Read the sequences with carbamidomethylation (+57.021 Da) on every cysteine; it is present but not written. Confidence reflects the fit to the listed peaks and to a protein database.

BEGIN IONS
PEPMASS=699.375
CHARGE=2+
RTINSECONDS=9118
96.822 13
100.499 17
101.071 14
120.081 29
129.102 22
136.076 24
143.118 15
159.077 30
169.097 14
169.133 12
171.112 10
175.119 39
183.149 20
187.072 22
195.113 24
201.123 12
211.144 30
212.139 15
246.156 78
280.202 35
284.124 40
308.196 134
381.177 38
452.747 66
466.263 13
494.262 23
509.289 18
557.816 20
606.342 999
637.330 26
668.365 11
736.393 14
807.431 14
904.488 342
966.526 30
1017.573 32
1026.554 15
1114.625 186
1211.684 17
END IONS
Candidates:
1) DAPPLPAVYVEAR | 99%
Modifications: none
Formula: C64H100N16O19
Calculated monoisotopic mass: 1396.7351 Da
Backbone bonds with an ion: 9 of 12
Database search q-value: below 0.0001
Residues whose order the peaks leave open: D1-A2, Y9-E11
Fragment matches: 136.076 Imm-Y, 143.118 AV-CO internal, 159.077 a2, 169.097 AP internal, 171.112 AV internal, 175.119 y1, 183.149 PL-CO internal, 187.072 b2, 195.113 PP internal, 211.144 PL internal, 246.156 y2, 284.124 b3, 308.196 PPL internal, 381.177 b4, 452.747 y8^2, 466.263 a5, 494.262 b5, 509.289 y9^2, 557.816 y10^2, 606.342 y11^2, 637.330 y5, 736.393 y6, 807.431 y7, 904.488 y8, 1017.573 y9, 1114.625 y10, 1211.684 y11

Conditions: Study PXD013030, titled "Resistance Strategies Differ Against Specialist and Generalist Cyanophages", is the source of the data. The sample: organism: Synechococcus; treatment: uninfected. The proteins had been digested by trypsin. Run on Q Exactive, fragmented with HCD.